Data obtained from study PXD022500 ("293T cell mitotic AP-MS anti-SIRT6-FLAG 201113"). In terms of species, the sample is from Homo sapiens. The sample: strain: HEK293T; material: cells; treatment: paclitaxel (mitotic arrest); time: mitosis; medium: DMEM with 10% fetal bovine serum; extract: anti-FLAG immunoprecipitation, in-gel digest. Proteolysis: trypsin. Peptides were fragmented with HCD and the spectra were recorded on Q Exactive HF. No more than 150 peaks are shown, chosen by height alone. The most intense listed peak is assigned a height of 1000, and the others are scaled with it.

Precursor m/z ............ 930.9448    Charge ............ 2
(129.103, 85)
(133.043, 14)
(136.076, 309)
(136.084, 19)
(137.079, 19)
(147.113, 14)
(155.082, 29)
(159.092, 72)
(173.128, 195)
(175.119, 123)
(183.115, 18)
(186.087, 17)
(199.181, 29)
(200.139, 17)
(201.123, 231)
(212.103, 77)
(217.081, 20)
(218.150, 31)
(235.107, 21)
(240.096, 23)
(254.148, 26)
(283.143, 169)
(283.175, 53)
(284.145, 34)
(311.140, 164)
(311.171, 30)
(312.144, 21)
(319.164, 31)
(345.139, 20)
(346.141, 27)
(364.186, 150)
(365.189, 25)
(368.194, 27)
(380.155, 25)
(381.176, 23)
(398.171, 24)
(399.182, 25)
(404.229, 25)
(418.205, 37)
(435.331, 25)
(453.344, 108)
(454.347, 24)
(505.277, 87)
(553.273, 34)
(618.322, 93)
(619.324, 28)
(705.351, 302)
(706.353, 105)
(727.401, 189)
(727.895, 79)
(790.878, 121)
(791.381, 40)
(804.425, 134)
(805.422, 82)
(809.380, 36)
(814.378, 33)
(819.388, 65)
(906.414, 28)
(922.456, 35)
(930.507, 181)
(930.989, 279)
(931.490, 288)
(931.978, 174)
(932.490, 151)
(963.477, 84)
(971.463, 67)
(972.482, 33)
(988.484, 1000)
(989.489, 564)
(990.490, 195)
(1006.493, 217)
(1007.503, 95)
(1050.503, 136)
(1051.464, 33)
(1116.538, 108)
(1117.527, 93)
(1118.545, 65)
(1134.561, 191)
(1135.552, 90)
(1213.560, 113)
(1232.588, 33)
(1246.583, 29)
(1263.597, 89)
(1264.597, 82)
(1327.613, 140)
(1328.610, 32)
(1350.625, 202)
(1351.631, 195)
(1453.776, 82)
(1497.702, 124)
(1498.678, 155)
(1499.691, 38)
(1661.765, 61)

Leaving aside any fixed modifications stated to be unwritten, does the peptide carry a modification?
Yes, list oxidation on W8.

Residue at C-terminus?
Arginine, written R.

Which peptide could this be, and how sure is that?
1. TVYFSEQW(ox)VSSLNER - 90%

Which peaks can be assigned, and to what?
ion	m/z
Imm-Y	136.076
Imm-Y 13C	137.079
Imm-W	159.092
a2	173.128
y1	175.119
b2-H2O	183.115
b2	201.123
int(SE)	217.081
int(FS)	235.107
int(YF-CO)	283.143
int(YF-CO) 13C	284.145
int(YF)	311.140
int(YF) 13C	312.144
int(SEQ)	345.139
b3	364.186
b3 13C	365.189
int(YFS)	398.171
y3	418.205
y5	618.322
y5 13C	619.324
y6	705.351
y6 13C	706.353
y7	804.425
y7 13C	805.422
y8-H2O	988.484
y8-H2O 13C	989.489
y8-H2O 13C2	990.490
y8	1006.493
y8 13C	1007.503
y9-H2O	1116.538
y9-NH3	1117.527
y9	1134.561
y10-NH3	1246.583
y10	1263.597
y10 13C	1264.597
y11	1350.625
y11 13C	1351.631
y12	1497.702

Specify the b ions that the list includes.
b2 and b3.

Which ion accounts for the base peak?
Ion y8-H2O is the peak at m/z 988.484: the last 8 residues (WVSSLNER), charge 1+ after loss of water.

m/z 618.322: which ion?
The signal at m/z 618.322 corresponds to y5, namely the last 5 residues (SLNER), charge 1+.